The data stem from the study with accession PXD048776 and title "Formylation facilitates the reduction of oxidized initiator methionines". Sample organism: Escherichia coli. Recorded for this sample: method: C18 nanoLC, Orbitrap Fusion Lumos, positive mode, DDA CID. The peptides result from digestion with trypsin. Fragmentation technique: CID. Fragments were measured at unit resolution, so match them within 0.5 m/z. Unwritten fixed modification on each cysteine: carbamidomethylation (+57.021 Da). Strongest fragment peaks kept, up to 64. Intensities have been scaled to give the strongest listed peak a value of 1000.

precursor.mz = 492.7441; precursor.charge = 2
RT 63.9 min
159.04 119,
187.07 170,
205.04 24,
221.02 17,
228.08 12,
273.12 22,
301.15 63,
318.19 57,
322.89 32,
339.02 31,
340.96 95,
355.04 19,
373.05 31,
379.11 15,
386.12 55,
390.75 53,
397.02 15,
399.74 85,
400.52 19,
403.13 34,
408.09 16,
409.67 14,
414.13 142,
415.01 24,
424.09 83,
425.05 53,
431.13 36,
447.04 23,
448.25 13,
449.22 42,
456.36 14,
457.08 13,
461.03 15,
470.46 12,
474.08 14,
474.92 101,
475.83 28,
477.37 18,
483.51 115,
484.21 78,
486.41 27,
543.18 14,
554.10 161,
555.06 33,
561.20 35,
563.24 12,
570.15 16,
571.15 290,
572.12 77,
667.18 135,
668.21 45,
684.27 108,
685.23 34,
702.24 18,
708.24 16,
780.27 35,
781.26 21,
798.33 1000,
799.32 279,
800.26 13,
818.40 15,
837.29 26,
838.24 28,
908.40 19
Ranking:
#1 FGLLEM[Dioxidation]SR	0.85
#2 another sequence or form	0.15
Modified residues: dioxidation on M6; Chemical formula: C42H69N11O14S; Monoisotopic mass: 983.4746 Da; Mass error: -1.0 ppm; Intensity explained: 27%; Bonds covered: 5 of 7; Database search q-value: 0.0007; Organism: Escherichia coli
Ions assigned:
159.04 119 "none",
187.07 170 "b2-H2O",
205.04 24 "b2",
221.02 17 "none",
228.08 12 "none",
273.12 22 "none",
301.15 63 "none",
318.19 57 "b3",
322.89 32 "none",
339.02 31 "none",
340.96 95 "none",
355.04 19 "none",
373.05 31 "none",
379.11 15 "none",
386.12 55 "none",
390.75 53 "y6++",
397.02 15 "none",
399.74 85 "none",
400.52 19 "none",
403.13 34 "a4",
408.09 16 "none",
409.67 14 "none",
414.13 142 "b4-NH3",
415.01 24 "b4-NH3 isotope",
424.09 83 "none",
425.05 53 "y3",
431.13 36 "b4",
447.04 23 "none",
448.25 13 "none",
449.22 42 "none",
456.36 14 "none",
457.08 13 "none",
461.03 15 "none",
470.46 12 "none",
474.08 14 "none",
474.92 101 "none",
475.83 28 "none",
477.37 18 "none",
483.51 115 "p-H2O++",
484.21 78 "none",
486.41 27 "none",
543.18 14 "none",
554.10 161 "y4",
555.06 33 "y4 isotope",
561.20 35 "none",
563.24 12 "none",
570.15 16 "none",
571.15 290 "none",
572.12 77 "none",
667.18 135 "y5",
668.21 45 "y5 isotope",
684.27 108 "none",
685.23 34 "none",
702.24 18 "none",
708.24 16 "none",
780.27 35 "y6",
781.26 21 "y6 isotope",
798.33 1000 "none",
799.32 279 "none",
800.26 13 "none",
818.40 15 "none",
837.29 26 "y7",
838.24 28 "none",
908.40 19 "none"